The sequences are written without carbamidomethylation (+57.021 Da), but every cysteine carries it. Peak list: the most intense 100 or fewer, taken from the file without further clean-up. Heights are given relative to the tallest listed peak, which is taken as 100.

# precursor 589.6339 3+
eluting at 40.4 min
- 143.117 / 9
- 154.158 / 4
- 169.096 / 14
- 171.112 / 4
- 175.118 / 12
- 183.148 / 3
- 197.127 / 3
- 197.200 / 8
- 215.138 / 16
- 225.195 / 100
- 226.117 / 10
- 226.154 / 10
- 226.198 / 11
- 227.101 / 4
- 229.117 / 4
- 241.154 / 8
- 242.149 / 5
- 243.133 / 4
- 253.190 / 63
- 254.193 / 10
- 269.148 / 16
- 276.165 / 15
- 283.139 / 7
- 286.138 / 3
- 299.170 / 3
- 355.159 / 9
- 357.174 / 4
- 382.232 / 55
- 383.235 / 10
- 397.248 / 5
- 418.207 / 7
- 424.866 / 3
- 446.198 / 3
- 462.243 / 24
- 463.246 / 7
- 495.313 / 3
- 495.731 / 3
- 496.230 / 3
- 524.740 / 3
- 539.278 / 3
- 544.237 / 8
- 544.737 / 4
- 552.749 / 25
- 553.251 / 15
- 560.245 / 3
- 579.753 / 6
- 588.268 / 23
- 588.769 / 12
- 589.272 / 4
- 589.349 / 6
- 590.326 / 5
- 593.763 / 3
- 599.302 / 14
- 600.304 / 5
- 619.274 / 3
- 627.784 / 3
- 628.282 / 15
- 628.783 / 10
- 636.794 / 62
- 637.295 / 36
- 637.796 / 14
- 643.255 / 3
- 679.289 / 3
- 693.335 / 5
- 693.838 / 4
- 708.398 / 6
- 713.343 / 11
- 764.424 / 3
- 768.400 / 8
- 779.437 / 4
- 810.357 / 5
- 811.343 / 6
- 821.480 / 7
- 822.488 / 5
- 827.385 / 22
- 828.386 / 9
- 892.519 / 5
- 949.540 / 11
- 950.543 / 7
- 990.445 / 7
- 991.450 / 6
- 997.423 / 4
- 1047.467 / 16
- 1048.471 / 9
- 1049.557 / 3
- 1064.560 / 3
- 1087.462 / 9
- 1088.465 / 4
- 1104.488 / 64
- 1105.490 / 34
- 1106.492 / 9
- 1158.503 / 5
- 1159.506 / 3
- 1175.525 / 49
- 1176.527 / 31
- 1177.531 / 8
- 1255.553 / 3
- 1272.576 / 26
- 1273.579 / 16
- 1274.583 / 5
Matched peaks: y1 (175.118), y2 (276.165), y3 (462.243), y4 (599.302), y5 (713.343), y5^2 (357.174), y6 (827.385), y7 (990.445), y7^2 (495.731), y8 (1047.467), y9 (1104.488), y9^2 (552.749), y10 (1175.525), y11 (1272.576), y11^2 (636.794), y12^2 (693.335), b2 (253.190), b3 (382.232), b4 (495.313), y6-NH3 (810.357), y9-NH3 (1087.462), y9-NH3^2 (544.237), y10-NH3 (1158.503), y10-NH3^2 (579.753), y11-NH3 (1255.553), y11-H2O^2 (627.784), y11-NH3^2 (628.282), a2 (225.195), internal-PA (169.096), internal-LE-CO (215.138), internal-PAG (226.117), internal-LE (243.133), internal-PAGG (283.139), internal-PAGGY (446.198), internal-PAGGYN (560.245), a2 M+1 (226.198), b2 M+1 (254.193), b3 M+1 (383.235), y3 M+1 (463.246), y7^2 M+1 (496.230), y9-NH3^2 M+1 (544.737), y9^2 M+1 (553.251), y4 M+1 (600.304), y11-NH3^2 M+1 (628.783), y11^2 M+1 (637.295), y11^2 M+2 (637.796), y12^2 M+1 (693.838), y6 M+1 (828.386), y7 M+1 (991.450), y8 M+1 (1048.471), y9-NH3 M+1 (1088.465), y9 M+1 (1105.490), y9 M+2 (1106.492), y10-NH3 M+1 (1159.506), y10 M+1 (1176.527), y10 M+2 (1177.531), y11 M+1 (1273.579), y11 M+2 (1274.583)
Suggested sequence: [+26.0157]-ILELPAGGYNNHWTR
Est. probability: 90%
PTMs: an acetaldehyde adduct on the N-terminus | Calculated mass: 1765.8900 Da | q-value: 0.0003 | Organism: Flavobacterium johnsoniae

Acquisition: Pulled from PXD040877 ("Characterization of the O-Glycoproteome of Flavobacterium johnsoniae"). Sample origin: Flavobacterium johnsoniae UW101. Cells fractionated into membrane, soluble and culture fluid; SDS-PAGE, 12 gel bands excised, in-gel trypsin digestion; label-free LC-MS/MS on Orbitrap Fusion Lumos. Conditions of this sample: strain: UW101; material: soluble fraction; extract: SDS-PAGE gel bands, trypsin digest. Protein digestion was performed with trypsin. Source instrument: Orbitrap Fusion Lumos.